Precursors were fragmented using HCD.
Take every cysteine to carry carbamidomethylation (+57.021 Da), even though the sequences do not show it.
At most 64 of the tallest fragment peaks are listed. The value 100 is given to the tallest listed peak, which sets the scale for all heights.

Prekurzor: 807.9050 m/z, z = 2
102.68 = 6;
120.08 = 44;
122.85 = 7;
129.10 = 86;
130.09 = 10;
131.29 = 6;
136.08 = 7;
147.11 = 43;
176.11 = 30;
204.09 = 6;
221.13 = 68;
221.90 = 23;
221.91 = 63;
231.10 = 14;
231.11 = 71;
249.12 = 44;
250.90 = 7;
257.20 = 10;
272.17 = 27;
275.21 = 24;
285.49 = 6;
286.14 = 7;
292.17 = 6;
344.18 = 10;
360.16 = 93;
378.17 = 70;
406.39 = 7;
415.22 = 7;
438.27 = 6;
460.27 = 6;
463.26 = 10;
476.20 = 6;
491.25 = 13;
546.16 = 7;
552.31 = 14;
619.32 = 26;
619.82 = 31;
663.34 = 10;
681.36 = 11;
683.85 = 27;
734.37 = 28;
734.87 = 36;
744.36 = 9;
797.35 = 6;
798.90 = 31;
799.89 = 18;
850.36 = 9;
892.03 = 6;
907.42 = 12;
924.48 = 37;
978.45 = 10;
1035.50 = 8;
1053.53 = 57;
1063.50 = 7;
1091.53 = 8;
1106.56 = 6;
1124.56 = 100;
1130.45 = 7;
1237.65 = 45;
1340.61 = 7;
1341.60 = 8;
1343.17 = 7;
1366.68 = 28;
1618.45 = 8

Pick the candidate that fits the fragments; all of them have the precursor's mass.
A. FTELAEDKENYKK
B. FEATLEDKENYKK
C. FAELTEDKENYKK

Option A, FTELAEDKENYKK.

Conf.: 0.99
Identified fragments: {"147.11": "y1+", "275.21": "y2+", "438.27": "y3+", "552.31": "y4+", "681.36": "y5+", "924.48": "y7+", "1053.53": "y8+", "1124.56": "y9+", "1237.65": "y10+", "619.32": "y10++", "1366.68": "y11+", "683.85": "y11++", "734.37": "y12++", "249.12": "b2+", "378.17": "b3+", "491.25": "b4+", "1063.50": "b9+", "1340.61": "b11+", "129.10": "y1-H2O+", "130.09": "y1-NH3+", "257.20": "y2-H2O+", "663.34": "y5-H2O+", "1035.50": "y8-H2O+", "1106.56": "y9-H2O+", "231.11": "b2-H2O+", "360.16": "b3-H2O+", "221.13": "a2+", "463.26": "a4+", "798.90": "parent-H2O++", "231.10": "int(TE)", "292.17": "int(YK)", "344.18": "int(TEL)", "415.22": "int(TELA)", "120.08": "imm F", "136.08": "imm Y", "619.82": "y10++ isotope", "734.87": "y12++ isotope"}